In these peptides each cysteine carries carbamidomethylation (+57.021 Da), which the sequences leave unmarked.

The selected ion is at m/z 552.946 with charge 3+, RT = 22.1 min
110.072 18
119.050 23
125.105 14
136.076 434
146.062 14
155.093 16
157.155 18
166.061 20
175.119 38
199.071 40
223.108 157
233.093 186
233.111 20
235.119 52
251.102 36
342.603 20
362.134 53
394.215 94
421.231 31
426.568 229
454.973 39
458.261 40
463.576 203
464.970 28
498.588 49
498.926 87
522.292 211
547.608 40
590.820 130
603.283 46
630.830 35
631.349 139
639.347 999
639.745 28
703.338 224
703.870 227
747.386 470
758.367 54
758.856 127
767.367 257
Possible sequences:
1. YSEPHQQRPPVYR (firm, 99%)
PTMs: none
Molecular formula: C74H109N23O21
Theoretical neutral mass: 1655.8168 Da
Protein match: Testis-expressed protein 13A (TEX13A, Q9BXU3)
Position in protein: 363-375
Taxon: Homo sapiens
Observed mass: 1655.816 Da
Residues the ladder does not order: Q7-R8, P9-Y12
Matched peaks:
175.119	y1+
631.349	y5+
458.261	y7++
522.292	y8++
590.820	y9++
639.347	y10++
426.568	y10+++
703.870	y11++
747.386	y12++
251.102	b2+
630.830	y10-NH3++
233.093	b2-H2O+
362.134	b3-H2O+
223.108	a2+
235.119	int(PH)
110.072	imm. H
136.076	imm. Y

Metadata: The biological material was derived from Homo sapiens. enzyme=trypsin. Frag. method: HCD.